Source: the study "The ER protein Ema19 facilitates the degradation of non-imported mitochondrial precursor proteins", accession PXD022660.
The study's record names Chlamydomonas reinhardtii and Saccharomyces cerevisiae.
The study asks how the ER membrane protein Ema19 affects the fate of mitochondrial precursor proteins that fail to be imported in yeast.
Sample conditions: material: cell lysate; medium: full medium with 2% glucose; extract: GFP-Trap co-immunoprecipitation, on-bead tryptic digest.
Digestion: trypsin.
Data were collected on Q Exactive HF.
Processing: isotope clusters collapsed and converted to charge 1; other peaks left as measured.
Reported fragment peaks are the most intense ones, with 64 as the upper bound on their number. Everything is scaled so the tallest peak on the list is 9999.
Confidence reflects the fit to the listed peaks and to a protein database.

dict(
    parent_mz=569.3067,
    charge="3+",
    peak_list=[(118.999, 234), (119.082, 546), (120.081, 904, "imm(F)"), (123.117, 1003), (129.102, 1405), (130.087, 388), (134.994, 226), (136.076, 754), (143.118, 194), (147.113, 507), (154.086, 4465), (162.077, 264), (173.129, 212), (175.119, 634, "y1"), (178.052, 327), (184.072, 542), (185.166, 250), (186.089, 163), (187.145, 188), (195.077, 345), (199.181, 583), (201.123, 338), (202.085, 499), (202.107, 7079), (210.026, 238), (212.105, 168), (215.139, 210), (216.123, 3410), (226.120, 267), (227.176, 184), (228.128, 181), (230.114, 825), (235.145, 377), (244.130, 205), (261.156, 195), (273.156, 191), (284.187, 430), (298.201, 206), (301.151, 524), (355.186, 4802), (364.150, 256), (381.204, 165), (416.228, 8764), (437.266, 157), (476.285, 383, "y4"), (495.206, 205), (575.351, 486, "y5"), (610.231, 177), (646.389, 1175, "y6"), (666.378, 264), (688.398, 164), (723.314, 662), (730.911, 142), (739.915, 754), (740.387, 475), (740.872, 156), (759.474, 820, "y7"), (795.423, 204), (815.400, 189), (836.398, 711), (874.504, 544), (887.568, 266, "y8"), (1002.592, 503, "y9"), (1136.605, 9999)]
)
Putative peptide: [+42.0106]-AQFSDIDKLAVSTLR, 90%
Mods: acetylation on the N-terminus | Molecular formula: C75H124N20O25 | Mass error: -3.7 ppm | Explained intensity: 8% | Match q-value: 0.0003 | Protein match: Transketolase 2 (TKL2, P33315) | Order not shown by the fragments: A1-I6, S12-L14